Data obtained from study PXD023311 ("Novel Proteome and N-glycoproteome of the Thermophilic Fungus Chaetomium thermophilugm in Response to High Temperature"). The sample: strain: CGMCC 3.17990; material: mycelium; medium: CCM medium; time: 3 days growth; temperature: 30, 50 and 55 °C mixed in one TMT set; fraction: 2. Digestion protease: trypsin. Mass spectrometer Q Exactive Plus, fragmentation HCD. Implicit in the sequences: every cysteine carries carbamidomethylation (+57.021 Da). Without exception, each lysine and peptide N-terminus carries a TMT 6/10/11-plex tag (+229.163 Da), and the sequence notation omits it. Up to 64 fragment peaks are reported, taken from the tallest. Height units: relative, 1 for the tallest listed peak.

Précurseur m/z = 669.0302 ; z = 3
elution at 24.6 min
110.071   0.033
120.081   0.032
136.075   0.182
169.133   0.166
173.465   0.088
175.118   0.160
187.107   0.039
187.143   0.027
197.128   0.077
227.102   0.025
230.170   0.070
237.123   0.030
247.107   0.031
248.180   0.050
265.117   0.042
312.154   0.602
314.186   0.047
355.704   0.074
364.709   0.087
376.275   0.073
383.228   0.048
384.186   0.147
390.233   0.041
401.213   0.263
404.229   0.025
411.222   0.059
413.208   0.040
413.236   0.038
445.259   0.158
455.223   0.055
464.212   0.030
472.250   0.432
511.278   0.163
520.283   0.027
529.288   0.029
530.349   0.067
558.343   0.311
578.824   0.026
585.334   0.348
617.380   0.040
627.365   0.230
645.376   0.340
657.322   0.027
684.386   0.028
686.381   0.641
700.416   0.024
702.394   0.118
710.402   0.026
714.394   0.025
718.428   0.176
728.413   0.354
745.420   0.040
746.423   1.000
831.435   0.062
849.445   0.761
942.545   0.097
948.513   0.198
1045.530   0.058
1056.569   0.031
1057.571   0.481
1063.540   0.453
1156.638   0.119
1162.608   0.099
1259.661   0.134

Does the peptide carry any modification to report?
The answer is no.

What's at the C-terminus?
The residue is arginine (R).

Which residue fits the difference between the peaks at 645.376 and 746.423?
The separation is 101.047, consistent with threonine (T) at residue mass 101.048.

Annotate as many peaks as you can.
175.118 -> y1, 401.213 -> y3, 472.250 -> y4, 585.334 -> y5, 686.381 -> y6, 849.445 -> y7, 948.513 -> y8, 1063.540 -> y9, 1162.608 -> y10, 1259.661 -> y11, 445.259 -> b3, 558.343 -> b4, 645.376 -> b5, 746.423 -> b6, 942.545 -> b8, 1057.571 -> b9, 1156.638 -> b10, 384.186 -> y3-NH3, 455.223 -> y4-NH3, 831.435 -> y7-H2O, 1045.530 -> y9-H2O, 627.365 -> b5-H2O, 728.413 -> b6-H2O, 530.349 -> a4, 617.380 -> a5, 718.428 -> a6, 169.133 -> int(PV-CO), 197.128 -> int(PV), 227.102 -> int(PE), 237.123 -> int(YT-CO), 247.107 -> int(YT-H2O), 265.117 -> int(YT), 312.154 -> int(PVD), 383.228 -> int(TIAP), 411.222 -> int(PVDV), 136.075 -> immonium Y, 230.170 -> whole tag

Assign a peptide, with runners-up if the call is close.
GTGLSTPVDVYTIAPER
Assignment confidence: 0.99

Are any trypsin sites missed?
It has none.

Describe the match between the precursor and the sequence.
Using the theoretical m/z of 669.0316, one obtains an error of -2.1 ppm.

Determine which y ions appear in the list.
y1, y3, y4, y5, y6, y7, y8, y9, y10 and y11.